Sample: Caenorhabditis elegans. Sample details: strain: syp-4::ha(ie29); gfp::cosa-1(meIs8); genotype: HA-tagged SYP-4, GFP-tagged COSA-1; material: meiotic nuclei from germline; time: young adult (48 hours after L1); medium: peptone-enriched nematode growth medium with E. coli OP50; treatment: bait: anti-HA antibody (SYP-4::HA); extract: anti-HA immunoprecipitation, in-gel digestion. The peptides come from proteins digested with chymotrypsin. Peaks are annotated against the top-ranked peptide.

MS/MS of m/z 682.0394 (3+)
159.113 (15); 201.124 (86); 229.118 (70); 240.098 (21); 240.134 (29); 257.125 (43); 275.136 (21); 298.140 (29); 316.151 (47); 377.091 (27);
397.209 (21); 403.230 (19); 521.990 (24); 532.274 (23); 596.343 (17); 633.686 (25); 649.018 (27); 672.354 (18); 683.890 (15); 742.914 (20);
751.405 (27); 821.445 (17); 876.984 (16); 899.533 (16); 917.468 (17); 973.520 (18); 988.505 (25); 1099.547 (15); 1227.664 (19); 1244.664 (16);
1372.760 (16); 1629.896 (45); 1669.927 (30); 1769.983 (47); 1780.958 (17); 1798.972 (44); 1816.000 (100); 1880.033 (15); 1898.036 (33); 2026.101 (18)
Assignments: 275.136: y2+, 403.230: y3+, 532.274: y4+, 917.468: y7+, 988.505: y8+, 1244.664: y10+, 1372.760: y11+, 751.405: y12++, 1629.896: y13+, 1816.000: y15+, 649.018: y16+++, 229.118: b2+, 316.151: b3+, 672.354: b6+, 821.445: b14++, 1769.983: b15+, 1898.036: b16+, 257.125: y2-H2O+, 1099.547: y9-NH3+, 1798.972: y15-NH3+, 298.140: b3-H2O+, 397.209: b4-H2O+, 683.890: b12-H2O++, 876.984: b15-NH3++, 1880.033: b16-H2O+, 201.124: a2+
Proposed peptide: VESVKEKKQAKEQEKQQ
ID confidence: very strong, 99%
Modifications: none
Chemical formula: C86H150N26O31
Calculated mass: 2043.0960 Da
Matched intensity: 74%
Bonds covered: 13 of 16
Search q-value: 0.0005
Protein's organism: Caenorhabditis elegans
Observed mass: 2043.096 Da
Termini: one end was not made by the enzyme